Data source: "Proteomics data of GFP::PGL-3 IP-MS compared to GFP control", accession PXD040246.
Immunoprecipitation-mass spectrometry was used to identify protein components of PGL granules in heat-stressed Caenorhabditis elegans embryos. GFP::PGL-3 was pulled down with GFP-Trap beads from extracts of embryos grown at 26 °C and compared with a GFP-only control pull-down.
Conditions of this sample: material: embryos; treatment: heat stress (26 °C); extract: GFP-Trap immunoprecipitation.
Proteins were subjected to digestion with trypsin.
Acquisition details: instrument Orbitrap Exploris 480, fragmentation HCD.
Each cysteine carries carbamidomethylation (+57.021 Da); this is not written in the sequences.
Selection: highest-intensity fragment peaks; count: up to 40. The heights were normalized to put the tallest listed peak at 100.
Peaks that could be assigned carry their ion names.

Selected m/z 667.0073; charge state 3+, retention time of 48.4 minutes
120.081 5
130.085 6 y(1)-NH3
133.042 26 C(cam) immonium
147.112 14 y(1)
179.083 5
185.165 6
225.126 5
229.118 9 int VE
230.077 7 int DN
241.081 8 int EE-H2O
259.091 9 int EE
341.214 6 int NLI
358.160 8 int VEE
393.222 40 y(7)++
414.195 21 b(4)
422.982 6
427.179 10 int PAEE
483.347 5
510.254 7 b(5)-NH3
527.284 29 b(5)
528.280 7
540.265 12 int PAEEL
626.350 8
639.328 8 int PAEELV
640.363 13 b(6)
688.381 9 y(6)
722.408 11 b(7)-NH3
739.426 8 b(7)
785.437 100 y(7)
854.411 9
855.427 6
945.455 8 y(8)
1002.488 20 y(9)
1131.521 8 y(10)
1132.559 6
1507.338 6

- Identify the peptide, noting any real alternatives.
  1) IADNLIVEEGCPAEELVK	0.99

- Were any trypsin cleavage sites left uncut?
  None were missed.

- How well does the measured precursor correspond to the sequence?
  Since the calculated m/z is 667.0066, the error works out to +1.1 ppm.

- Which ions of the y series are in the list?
  y1, y6, y7, y8, y9 and y10.